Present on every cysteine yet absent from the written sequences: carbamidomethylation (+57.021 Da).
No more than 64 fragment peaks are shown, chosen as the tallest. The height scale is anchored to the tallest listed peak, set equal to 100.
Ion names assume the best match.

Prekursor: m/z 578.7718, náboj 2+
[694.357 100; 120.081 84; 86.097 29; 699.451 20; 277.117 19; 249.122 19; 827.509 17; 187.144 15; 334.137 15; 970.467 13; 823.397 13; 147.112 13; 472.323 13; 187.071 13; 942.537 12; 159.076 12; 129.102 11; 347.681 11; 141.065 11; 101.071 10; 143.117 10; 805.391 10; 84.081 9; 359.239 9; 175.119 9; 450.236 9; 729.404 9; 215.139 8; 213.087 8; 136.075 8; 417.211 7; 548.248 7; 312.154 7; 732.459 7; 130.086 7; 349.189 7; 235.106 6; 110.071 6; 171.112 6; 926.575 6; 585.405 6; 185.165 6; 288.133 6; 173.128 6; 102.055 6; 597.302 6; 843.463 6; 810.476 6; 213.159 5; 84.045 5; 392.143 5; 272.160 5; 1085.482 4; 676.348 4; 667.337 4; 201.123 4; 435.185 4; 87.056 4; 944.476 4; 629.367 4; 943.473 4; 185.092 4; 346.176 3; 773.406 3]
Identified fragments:
m/z 84.045: imm E-H2O
m/z 84.081: imm K-NH3
m/z 102.055: imm E
m/z 120.081: imm F
m/z 129.102: y1-H2O
m/z 130.086: y1-NH3
m/z 147.112: y1
m/z 159.076: a2
m/z 187.071: b2
m/z 249.122: int(FT)
m/z 277.117: int(FE)
m/z 334.137: b3
m/z 346.176: int(PFT)
m/z 347.681: y6++
m/z 349.189: y3
m/z 392.143: int(DFE)
m/z 417.211: int(PFTA)
m/z 450.236: y4
m/z 548.248: int(PFTAM)
m/z 597.302: y5
m/z 676.348: y6-H2O
m/z 694.357: y6
m/z 805.391: y7-H2O
m/z 823.397: y7
m/z 970.467: y8
m/z 1085.482: y9
Putative peptide: ADFEPFTAMK (almost certain, 99%)
Modifications: none
Formula: C53H77N11O16S
Calculated mass: 1155.5270 Da
Precursor error: +1.7 ppm
Share of listed intensity explained: 57%
Protein match: Type VI secretion system tube protein Hcp (JAZ07_22300, A0A9E4N7U1)
Protein positions: 52-61
Precursor neutral mass: 1155.529 Da

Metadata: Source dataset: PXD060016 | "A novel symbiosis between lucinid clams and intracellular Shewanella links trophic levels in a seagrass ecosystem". Gill proteins extracted in SDT buffer and digested with trypsin by FASP; 800 ng of peptides separated on a 75 cm C18 column with a 140 min gradient; Q Exactive HF data-dependent top-15 HCD acquisition. Recorded for this sample: organism: Loripes orbiculatus with symbionts (Candidatus Thiodiazotropha taylori, Shewanella sp.); material: gill tissue; setting: intertidal seagrass sediment. Enzyme: trypsin. How were the spectra acquired? On Q Exactive HF, using HCD.